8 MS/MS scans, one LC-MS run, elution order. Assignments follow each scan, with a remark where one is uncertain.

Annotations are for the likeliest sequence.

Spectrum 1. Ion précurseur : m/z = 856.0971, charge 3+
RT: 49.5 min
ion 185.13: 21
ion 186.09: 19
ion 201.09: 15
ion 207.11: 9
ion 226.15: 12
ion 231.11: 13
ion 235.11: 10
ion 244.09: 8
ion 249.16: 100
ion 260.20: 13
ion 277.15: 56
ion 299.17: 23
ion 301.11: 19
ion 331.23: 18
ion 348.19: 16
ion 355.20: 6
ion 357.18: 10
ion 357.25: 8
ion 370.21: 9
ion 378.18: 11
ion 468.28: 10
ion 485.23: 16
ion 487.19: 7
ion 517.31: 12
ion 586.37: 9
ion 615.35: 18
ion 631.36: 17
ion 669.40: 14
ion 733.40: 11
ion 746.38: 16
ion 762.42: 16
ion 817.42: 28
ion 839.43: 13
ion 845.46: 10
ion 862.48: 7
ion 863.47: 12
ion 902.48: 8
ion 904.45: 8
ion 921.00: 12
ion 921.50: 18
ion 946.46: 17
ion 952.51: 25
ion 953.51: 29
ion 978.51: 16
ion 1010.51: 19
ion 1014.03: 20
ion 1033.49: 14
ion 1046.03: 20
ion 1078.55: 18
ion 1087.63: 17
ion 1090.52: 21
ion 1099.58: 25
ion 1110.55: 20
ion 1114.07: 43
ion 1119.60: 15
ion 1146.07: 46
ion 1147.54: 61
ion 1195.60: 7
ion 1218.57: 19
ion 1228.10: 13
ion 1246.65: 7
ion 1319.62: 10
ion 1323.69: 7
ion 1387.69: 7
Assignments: 260.20 -> y2 | 331.23 -> y3 | 517.31 -> y4 | 631.36 -> y5 | 746.38 -> y6 | 817.42 -> y7 | 946.46 -> y8 | 1033.49 -> y9 | 1090.52 -> y10 | 1147.54 -> y11 | 1218.57 -> y12 | 1319.62 -> y13 | 185.13 -> b2 | 299.17 -> b3 | 370.21 -> b4 | 839.43 -> b8 | 952.51 -> b9 | 1099.58 -> b10 | 1246.65 -> b11 | 186.09 -> int(AGG) | 301.11 -> int(ADN) | 487.19 -> int(ADNW) | 953.51 -> b9 isotope
Sequence: ALNAKPN(deam)EIFFTAGGSEADNWALK with an M+1 precursor (90%)
Species: Tepidimicrobium xylanilyticum
Measured neutral mass: 2565.269 Da (M+1 peak)

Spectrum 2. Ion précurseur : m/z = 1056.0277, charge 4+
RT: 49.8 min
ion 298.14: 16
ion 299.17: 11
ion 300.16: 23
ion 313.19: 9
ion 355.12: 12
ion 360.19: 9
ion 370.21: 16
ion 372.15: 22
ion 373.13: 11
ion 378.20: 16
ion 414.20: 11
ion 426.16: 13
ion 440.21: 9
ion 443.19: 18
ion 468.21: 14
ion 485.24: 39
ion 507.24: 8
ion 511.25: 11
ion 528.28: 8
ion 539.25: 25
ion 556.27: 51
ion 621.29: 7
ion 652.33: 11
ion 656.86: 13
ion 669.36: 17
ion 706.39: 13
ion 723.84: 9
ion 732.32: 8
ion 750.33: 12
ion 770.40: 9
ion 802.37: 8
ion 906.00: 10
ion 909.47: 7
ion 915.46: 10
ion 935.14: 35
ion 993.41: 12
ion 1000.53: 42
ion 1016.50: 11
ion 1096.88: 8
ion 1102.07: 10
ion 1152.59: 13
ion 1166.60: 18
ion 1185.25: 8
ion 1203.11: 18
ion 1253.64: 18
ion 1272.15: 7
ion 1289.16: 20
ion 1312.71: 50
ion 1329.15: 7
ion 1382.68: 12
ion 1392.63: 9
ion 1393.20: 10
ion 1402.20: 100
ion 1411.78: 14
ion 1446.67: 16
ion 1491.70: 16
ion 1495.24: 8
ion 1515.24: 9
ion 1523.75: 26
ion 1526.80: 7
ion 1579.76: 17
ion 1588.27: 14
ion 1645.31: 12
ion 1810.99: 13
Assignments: 1000.53 -> y9 | 1312.71 -> y12 | 656.86 -> y12++ | 1411.78 -> y13 | 706.39 -> y13++ | 1526.80 -> y14 | 1810.99 -> y17 | 906.00 -> y17++ | 1102.07 -> y20++ | 1152.59 -> y21++ | 1203.11 -> y22++ | 1253.64 -> y23++ | 1289.16 -> y24++ | 1402.20 -> y26++ | 935.14 -> y26+++ | 1495.24 -> y28++ | 1523.75 -> y29++ | 1588.27 -> y30++ | 1096.88 -> y31+++ | 300.16 -> b3 | 414.20 -> b4 | 485.24 -> b5 | 556.27 -> b6 | 669.36 -> b7 | 770.40 -> b8 | 1393.20 -> y26-H2O++ | 1515.24 -> y29-NH3++ | 1579.76 -> y30-NH3++ | 468.21 -> b5-NH3 | 539.25 -> b6-NH3 | 652.33 -> b7-NH3 | 915.46 -> b9-H2O | 1446.67 -> b28-NH3++ | 528.28 -> a6 | 298.14 -> int(PEA) | 299.17 -> int(AIN) | 313.19 -> int(PSK) | 360.19 -> int(ITY-H2O) | 370.21 -> int(AINA) | 373.13 -> int(EGGE) | 378.20 -> int(ITY) | 507.24 -> int(TYLE)
Sequence: DAINAAITYLEGGEPEATTTYNN(deam)GVKDVPSKPSEVQVVDK (85%); DAINAAITYLEGGEPEATTTYN(deam)NGVKDVPSKPSEVQVVDK (15%)
The peaks do not settle the modification site.
Species: Coprothermobacter proteolyticus
Measured neutral mass: 4220.082 Da

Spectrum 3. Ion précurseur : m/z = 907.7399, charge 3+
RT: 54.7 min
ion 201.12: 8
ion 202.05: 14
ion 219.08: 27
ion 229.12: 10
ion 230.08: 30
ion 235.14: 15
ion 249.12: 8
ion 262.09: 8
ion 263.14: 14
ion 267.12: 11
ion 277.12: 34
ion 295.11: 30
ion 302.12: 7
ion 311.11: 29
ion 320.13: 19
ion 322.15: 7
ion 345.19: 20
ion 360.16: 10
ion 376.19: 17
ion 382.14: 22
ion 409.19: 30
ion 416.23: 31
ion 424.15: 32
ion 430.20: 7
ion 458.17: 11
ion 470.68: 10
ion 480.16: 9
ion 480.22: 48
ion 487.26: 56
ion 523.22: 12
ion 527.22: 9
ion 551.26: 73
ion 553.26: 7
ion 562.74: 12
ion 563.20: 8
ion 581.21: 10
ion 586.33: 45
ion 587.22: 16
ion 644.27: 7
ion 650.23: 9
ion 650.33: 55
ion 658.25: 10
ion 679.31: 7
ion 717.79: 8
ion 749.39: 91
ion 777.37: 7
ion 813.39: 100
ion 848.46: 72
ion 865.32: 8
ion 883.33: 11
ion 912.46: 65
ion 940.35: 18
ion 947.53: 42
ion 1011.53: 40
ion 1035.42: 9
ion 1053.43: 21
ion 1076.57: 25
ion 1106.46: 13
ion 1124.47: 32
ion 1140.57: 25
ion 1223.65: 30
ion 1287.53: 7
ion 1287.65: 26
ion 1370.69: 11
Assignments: 322.15 -> y2 | 409.19 -> y3 | 480.22 -> y4 | 551.26 -> y5 | 650.33 -> y6 | 813.39 -> y7 | 912.46 -> y8 | 1011.53 -> y9 | 1140.57 -> y10 | 345.19 -> y3-CH4SO | 416.23 -> y4-CH4SO | 487.26 -> y5-CH4SO | 586.33 -> y6-CH4SO | 749.39 -> y7-CH4SO | 848.46 -> y8-CH4SO | 947.53 -> y9-CH4SO | 1076.57 -> y10-CH4SO | 1223.65 -> y11-CH4SO | 376.19 -> int(FEV)
Sequence: AMTC(cam)TSSQGLAYM(diox)FEVVYVAASM(ox)R (40%)
Measured neutral mass: 2720.198 Da

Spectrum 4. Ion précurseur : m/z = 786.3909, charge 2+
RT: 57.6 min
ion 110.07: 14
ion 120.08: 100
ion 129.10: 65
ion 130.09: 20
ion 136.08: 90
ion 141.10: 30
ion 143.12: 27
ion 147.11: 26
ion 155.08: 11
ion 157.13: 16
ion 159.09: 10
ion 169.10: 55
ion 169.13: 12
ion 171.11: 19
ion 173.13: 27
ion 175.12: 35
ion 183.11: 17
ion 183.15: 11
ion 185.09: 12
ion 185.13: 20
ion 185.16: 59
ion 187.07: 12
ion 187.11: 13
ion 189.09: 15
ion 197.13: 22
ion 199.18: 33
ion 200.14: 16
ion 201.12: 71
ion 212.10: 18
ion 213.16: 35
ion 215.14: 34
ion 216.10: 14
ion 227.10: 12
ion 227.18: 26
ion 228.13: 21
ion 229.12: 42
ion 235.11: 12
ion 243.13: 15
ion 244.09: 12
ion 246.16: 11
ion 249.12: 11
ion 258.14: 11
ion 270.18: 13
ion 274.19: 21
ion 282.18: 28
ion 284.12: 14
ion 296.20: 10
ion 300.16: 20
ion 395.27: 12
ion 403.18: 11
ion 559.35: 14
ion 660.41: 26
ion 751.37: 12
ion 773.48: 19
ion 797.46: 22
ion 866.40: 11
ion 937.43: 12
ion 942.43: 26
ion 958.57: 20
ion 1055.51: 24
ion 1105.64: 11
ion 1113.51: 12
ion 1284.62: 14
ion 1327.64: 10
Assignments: 175.12 -> y1 | 942.43 -> y8 | 1055.51 -> y9 | 189.09 -> b2 | 403.18 -> b4 | 120.08 -> imm F
Sequence: TSVDILFEEFSAGR with an M+1 precursor (50%)
Measured neutral mass: 1570.767 Da (M+1 peak)

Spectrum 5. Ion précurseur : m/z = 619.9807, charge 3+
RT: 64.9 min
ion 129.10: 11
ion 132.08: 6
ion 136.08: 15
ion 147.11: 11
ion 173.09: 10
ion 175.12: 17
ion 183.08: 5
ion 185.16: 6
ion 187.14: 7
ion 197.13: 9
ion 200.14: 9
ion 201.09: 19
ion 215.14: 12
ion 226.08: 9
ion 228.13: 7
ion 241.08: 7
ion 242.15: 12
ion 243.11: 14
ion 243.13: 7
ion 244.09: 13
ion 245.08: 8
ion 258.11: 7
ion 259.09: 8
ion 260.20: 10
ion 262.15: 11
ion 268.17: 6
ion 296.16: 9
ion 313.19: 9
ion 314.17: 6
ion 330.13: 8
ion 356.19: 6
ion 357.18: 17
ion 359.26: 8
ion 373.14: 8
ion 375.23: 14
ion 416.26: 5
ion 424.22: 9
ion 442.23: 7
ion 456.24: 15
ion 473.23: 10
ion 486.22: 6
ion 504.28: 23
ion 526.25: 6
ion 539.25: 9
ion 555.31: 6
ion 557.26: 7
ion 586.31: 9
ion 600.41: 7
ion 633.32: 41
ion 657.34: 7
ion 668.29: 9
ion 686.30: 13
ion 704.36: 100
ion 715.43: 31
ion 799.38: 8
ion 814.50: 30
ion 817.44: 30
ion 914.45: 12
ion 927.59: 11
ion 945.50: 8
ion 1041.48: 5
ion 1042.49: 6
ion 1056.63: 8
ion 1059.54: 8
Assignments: 147.11 -> y1 | 201.09 -> b2 | 258.11 -> b3 | 129.10 -> y1-H2O | 183.08 -> b2-H2O | 241.08 -> b3-NH3 | 173.09 -> a2 | 136.08 -> imm Y
Sequence: Q(deam)AGSILSQYIGTTGDAFK (40%); LQDEVEAGNERIESLR (30%)
Measured neutral mass: 1856.920 Da

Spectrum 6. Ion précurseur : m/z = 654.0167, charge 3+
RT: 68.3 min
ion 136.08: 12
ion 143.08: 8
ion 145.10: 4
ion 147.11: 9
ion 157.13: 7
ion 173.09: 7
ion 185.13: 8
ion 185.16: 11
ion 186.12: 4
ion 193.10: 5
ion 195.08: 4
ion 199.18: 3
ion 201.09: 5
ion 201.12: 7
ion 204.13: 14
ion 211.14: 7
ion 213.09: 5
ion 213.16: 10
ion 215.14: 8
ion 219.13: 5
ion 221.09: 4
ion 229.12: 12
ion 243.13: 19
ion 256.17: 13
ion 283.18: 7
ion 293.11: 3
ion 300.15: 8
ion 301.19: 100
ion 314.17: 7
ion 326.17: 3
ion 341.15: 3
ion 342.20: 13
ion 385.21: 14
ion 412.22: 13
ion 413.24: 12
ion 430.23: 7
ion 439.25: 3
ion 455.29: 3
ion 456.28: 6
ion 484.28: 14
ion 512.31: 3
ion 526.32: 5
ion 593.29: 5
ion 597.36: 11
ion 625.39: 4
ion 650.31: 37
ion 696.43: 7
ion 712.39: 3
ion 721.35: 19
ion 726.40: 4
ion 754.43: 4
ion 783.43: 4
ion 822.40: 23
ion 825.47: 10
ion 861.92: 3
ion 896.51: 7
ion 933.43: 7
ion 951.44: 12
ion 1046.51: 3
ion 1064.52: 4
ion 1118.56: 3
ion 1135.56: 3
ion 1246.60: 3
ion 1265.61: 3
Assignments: 147.11 -> y1 | 204.13 -> y2 | 301.19 -> y3 | 430.23 -> y4 | 593.29 -> y5 | 650.31 -> y6 | 721.35 -> y7 | 822.40 -> y8 | 951.44 -> y9 | 1064.52 -> y10 | 1135.56 -> y11 | 143.08 -> b2 | 256.17 -> b3 | 385.21 -> b4 | 484.28 -> b5 | 597.36 -> b6 | 696.43 -> b7 | 825.47 -> b8 | 896.51 -> b9 | 186.12 -> y2-H2O | 283.18 -> y3-H2O | 412.22 -> y4-H2O | 933.43 -> y9-H2O | 1046.51 -> y10-H2O | 1246.60 -> y12-H2O | 456.28 -> a5 | 145.10 -> int(TA-CO) | 157.13 -> int(AL-CO) | 173.09 -> int(TA) | 185.13 -> int(AL) | 185.16 -> int(VL-CO) | 193.10 -> int(GY-CO) | 201.09 -> int(EA) | 201.12 -> int(Q(deam)V-CO) | 213.16 -> int(VL) | 215.14 -> int(LQ(deam)-CO) | 221.09 -> int(GY) | 229.12 -> int(Q(deam)V) | 243.13 -> int(LQ(deam)) | 293.11 -> int(YE) | 300.15 -> int(VEA) | 314.17 -> int(ALQ(deam)) | 342.20 -> int(LQ(deam)V) | 413.24 -> int(ALQ(deam)V) | 455.29 -> int(LQ(deam)VL) | 136.08 -> imm Y
Sequence: AALQ(deam)VLVEAIQ(deam)TAGYEPGK (99%)
Species: Coprothermobacter proteolyticus
Measured neutral mass: 1959.028 Da

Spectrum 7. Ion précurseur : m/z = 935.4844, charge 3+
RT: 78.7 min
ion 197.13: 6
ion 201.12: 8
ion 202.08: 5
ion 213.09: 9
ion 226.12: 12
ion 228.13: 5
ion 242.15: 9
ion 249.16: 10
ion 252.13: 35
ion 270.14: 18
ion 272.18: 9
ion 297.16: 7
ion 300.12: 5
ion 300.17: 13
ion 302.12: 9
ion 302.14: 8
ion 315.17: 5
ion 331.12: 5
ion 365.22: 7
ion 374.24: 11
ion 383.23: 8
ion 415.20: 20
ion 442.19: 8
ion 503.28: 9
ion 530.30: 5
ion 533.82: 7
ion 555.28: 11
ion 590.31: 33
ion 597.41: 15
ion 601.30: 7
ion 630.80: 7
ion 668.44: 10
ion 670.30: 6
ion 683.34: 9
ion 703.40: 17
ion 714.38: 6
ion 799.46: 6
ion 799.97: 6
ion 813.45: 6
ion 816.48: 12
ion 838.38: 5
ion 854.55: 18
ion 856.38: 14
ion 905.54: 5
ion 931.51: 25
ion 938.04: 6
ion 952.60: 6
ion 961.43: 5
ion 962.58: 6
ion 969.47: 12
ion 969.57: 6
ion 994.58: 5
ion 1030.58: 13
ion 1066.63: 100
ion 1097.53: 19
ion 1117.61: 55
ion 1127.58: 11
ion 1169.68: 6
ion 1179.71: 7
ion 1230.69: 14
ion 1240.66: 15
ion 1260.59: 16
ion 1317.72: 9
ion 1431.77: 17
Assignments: -
Sequence: unknown
Measured neutral mass: 2803.431 Da

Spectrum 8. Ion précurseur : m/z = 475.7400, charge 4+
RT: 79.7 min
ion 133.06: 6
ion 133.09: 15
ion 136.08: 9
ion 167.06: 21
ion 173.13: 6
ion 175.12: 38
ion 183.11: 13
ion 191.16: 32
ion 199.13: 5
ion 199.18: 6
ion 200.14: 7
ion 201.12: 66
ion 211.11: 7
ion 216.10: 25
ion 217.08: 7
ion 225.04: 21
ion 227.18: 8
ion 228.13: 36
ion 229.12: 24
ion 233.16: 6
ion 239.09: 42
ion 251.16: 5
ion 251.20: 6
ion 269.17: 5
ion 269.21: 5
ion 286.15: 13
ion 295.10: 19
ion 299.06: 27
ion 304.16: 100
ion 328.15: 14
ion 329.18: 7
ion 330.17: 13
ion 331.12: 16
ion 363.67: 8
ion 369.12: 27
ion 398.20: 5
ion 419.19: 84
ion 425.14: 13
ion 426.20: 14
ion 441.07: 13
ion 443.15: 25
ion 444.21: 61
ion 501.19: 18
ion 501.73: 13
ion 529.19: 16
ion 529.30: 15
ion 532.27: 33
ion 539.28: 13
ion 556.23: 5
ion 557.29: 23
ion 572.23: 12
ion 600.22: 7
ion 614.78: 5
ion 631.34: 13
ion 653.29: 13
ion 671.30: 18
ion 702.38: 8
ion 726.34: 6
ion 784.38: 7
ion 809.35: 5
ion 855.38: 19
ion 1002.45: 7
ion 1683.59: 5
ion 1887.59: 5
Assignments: 175.12 -> y1 | 304.16 -> y2 | 443.15 -> y3 | 556.23 -> y4 | 328.15 -> y5++ | 726.34 -> y6 | 363.67 -> y6++ | 855.38 -> y7 | 1002.45 -> y8 | 501.73 -> y8++ | 228.13 -> b2 | 329.18 -> b3 | 444.21 -> b4 | 557.29 -> b5 | 286.15 -> y2-H2O | 425.14 -> y3-H2O | 419.19 -> y7-H2O++ | 211.11 -> b2-NH3 | 426.20 -> b4-H2O | 539.28 -> b5-H2O | 200.14 -> a2 | 529.30 -> a5 | 199.18 -> int(II-CO) | 201.12 -> int(DI-CO) | 216.10 -> int(NT) | 217.08 -> int(TD) | 227.18 -> int(II) | 229.12 -> int(DI) | 330.17 -> int(TDI) | 331.12 -> int(NTD)
Sequence: LNTDIIDIFEAVIDER, carrying an aluminium ion in place of three protons (+23.958 Da) at an undetermined site (90%)
Species: Acetivibrio thermocellus
Measured neutral mass: 1898.931 Da

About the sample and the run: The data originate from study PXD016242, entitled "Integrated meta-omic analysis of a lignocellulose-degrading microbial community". The peptides come from proteins digested with trypsin. Acquisition: HCD on Q Exactive.